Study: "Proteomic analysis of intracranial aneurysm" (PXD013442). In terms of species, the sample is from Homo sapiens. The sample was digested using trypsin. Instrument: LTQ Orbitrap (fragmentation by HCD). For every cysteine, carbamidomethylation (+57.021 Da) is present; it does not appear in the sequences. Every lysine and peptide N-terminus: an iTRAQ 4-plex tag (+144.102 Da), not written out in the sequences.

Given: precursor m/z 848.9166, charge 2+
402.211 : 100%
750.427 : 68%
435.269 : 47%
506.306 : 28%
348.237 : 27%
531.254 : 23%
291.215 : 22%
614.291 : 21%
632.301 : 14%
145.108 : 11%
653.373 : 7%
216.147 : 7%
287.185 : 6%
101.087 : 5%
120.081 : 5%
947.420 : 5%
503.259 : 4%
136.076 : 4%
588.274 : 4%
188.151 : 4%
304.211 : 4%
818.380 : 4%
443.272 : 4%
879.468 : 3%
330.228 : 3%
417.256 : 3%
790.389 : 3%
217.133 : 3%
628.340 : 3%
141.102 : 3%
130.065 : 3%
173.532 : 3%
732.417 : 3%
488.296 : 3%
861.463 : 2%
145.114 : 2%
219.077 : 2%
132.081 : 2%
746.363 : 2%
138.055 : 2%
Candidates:
* AADETWEPFASGK, probability 99%
Modifications: only the fixed ones | Formula: C71[13C]6H113N17[15N]2O24 | Monoisotopic mass: 1695.8348 Da | Precursor error: -9.5 ppm | Explained intensity: 90% | Bond coverage: 12 of 12 | Protein: Transthyretin (TTR, O46375) | Position in protein: 56-68 | Protein's organism: Bos taurus | Observed mass: 1695.819 Da
Labelled peaks:
* 120.081 = imm(F)
* 145.108 = cleaved tag
* 188.151 = a1
* 216.147 = b1
* 287.185 = b2
* 291.215 = y1
* 330.228 = y2-H2O
* 348.237 = y2
* 402.211 = b3
* 417.256 = y3-H2O
* 435.269 = y3
* 488.296 = y4-H2O
* 503.259 = a4
* 506.306 = y4
* 531.254 = b4
* 614.291 = b5-H2O
* 632.301 = b5
* 653.373 = y5
* 732.417 = y6-H2O
* 750.427 = y6
* 790.389 = a6
* 818.380 = b6
* 861.463 = y7-H2O
* 879.468 = y7
* 947.420 = b7